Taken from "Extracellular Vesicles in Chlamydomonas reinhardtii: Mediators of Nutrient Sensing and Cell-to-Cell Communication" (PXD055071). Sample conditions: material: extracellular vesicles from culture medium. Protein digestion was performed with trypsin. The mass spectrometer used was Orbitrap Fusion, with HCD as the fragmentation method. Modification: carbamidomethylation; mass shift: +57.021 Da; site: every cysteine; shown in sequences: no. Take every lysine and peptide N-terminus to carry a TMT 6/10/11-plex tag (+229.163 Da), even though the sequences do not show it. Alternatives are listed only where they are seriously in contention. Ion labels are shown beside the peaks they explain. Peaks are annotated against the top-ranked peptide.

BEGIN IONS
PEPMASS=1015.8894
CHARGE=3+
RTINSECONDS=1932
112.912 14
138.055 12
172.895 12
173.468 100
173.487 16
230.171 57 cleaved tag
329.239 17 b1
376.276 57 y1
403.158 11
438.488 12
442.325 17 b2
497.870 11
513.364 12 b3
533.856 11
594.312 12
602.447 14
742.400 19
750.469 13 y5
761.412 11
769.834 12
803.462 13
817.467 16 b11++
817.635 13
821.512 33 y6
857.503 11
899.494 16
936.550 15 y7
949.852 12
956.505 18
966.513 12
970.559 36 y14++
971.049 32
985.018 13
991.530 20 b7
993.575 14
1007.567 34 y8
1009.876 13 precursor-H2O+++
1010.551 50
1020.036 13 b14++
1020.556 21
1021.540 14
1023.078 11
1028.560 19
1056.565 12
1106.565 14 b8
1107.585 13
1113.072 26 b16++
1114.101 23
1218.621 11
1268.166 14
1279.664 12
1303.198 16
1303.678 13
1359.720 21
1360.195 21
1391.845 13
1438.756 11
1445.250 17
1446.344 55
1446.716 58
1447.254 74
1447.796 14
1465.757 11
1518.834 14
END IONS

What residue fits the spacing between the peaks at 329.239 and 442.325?
The step is 113.086; leucine or isoleucine (L/I) has residue mass 113.084 and matches it.

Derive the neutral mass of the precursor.
3044.646 Da. Working: subtract the proton mass 1.00728 from the m/z, then multiply by 3.

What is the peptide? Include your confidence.
VIASFEDDKGLYNQADAGGFIK
Reliability: confident, 99%